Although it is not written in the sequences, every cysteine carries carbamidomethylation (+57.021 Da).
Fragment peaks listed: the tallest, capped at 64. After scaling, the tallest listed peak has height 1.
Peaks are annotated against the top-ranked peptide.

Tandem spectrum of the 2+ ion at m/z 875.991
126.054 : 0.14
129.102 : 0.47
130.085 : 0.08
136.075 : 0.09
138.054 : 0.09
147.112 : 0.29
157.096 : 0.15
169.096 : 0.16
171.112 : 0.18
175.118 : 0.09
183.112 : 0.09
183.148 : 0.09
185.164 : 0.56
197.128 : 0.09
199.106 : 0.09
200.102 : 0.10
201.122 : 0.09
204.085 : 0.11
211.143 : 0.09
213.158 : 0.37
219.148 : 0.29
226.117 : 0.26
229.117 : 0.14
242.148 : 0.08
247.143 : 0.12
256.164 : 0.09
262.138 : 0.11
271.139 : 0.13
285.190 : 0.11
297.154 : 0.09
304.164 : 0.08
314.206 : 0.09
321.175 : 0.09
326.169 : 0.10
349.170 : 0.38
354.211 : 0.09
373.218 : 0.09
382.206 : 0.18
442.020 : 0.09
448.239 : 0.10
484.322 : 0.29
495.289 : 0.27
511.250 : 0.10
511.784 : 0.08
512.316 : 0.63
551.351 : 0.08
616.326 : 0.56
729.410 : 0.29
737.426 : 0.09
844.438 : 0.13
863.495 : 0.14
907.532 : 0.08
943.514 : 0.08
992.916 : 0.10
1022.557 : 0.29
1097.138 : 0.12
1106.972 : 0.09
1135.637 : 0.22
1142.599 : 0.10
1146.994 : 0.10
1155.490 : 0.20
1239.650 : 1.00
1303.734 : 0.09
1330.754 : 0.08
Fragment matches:
* 129.102 = y1-H2O
* 130.085 = y1-NH3
* 147.112 = y1
* 157.096 = int. GV
* 169.096 = b2-NH3
* 171.112 = int. AV
* 183.148 = int. LP-CO
* 200.102 = int. GAA
* 201.122 = int. DL-CO
* 211.143 = int. LP
* 226.117 = int. PGA
* 229.117 = int. DL
* 242.148 = int. AAV
* 262.138 = y2
* 271.139 = int. GVN
* 285.190 = b3
* 297.154 = int. PGAA
* 326.169 = int. DLP
* 349.170 = y3
* 382.206 = b4-NH3
* 448.239 = y4
* 484.322 = a5
* 495.289 = b5-NH3
* 511.250 = int. PGAAVD
* 511.784 = b11^2
* 512.316 = b5
* 616.326 = y6
* 729.410 = y7
* 737.426 = b8
* 844.438 = y8
* 907.532 = b10
* 1022.557 = b11
* 1135.637 = b12
* 1142.599 = y12
* 1239.650 = y13
* 1303.734 = b14
Possible peptides:
  KGVNLPGAAVDLPAVSDK - 0.99
PTMs: none | Calculated mass: 1749.9625 Da | Matched intensity: 67% | Cleavages seen: 11 of 17 | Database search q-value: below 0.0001 | Measured neutral mass: 1749.967 Da

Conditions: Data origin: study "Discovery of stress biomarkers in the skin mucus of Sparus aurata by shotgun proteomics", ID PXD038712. Sample origin: Sparus aurata. Conditions of this sample: material: skin mucus; treatment: hypoxia. For digestion, trypsin was used. The instrument used was Q Exactive.